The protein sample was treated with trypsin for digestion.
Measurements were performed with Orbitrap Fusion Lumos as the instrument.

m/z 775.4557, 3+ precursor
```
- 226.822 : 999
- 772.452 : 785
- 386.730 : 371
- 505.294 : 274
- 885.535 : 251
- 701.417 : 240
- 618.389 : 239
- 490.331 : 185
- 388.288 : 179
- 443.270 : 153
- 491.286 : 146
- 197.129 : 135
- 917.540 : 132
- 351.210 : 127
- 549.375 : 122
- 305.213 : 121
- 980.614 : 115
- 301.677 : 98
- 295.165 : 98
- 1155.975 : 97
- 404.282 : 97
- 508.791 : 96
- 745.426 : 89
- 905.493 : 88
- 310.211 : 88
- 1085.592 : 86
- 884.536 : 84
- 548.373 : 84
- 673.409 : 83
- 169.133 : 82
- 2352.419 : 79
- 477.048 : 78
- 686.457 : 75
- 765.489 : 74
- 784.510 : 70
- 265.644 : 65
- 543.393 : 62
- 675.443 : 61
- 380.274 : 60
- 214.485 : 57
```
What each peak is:
mz,ion
295.165,y(2)
491.286,y(4)
980.614,y(6)
505.294,b(2)
701.417,b(4)
772.452,b(5)
885.535,b(6)
917.540,b(12)(2+)
1085.592,b(8)-H2O
310.211,internal PVL
618.389,internal QGK[TMTpro]
305.213,intact tag
Call: [TMTpro]-AEPVALMSLQGK[TMTpro]PVLY
Match probability: 0.90
Other candidates: none in contention
Modifications: a TMTpro tag on the N-terminus and a TMTpro tag on K12 | Elemental formula: C95[13C]14H180N20[15N]4O28S | Share of listed intensity explained: 40% | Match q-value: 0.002 | Source protein: D-alanine--D-alanine ligase (ddl, Q6MQ94) | Protein positions: 74-89 | Species: Bdellovibrio bacteriovorus